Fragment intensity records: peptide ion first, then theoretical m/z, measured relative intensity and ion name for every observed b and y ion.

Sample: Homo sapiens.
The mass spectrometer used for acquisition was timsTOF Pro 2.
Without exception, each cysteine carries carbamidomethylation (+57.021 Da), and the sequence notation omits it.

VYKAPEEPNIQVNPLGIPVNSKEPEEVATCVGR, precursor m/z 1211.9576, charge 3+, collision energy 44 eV
462.271 941 b4
663.324 376 y6
817.409 999 b7
1259.171 159 b23^2
1409.232 159 y26^2
1473.753 550 y27^2
1586.801 405 y29^2

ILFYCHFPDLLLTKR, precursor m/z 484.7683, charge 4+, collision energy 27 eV
404.262 963 y3
478.300 999 y8^2
517.346 120 y4
630.430 313 y5
781.911 241 y12^2
955.594 337 y8
1102.662 650 y9

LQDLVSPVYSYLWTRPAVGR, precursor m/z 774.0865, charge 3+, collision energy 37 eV
357.177 320 b3
569.329 141 b5
734.888 935 y12^2
756.448 397 y7
832.949 743 y14^2
876.465 538 y15^2
925.999 833 y16^2
1040.055 999 y18^2

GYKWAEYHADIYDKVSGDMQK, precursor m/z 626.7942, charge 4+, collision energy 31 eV
275.171 405 y2
349.187 86 b3
406.212 542 y3
446.731 276 y8^2
504.245 491 y9^2
518.238 181 b8^2
521.239 224 y4
535.266 439 b4
553.756 542 b9^2
578.260 689 y5
606.303 396 b5
611.270 784 b10^2
642.319 413 y11^2
665.292 999 y6
667.812 198 b11^2
735.346 198 b6
735.351 431 y13^2
764.361 534 y7
803.880 233 y14^2
806.857 456 b13^2
892.456 86 y8
898.409 112 b7
985.452 121 y17^2
1007.483 276 y9
1035.468 207 b8
1078.491 86 y18^2
1170.546 86 y10
1221.532 560 b10
1398.657 112 y12
1612.707 103 b13

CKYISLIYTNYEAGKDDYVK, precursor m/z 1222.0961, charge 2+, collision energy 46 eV
409.245 636 y3
524.271 726 y4
565.280 590 b4
1024.495 999 y9
1041.544 885 b8
1548.740 454 b12
1676.799 250 b14

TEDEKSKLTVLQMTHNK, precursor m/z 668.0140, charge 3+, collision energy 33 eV
346.124 289 b3
398.215 755 y3
499.262 555 y4
536.284 133 y9^2
566.298 444 b10^2
592.826 255 y10^2
630.303 389 y5
686.870 222 b12^2
700.390 999 y12^2
758.361 522 y6
764.437 888 y13^2
828.959 411 y14^2
871.443 233 b15^2
871.445 111 y7
886.472 821 y15^2
1071.562 222 y9
1131.589 355 b10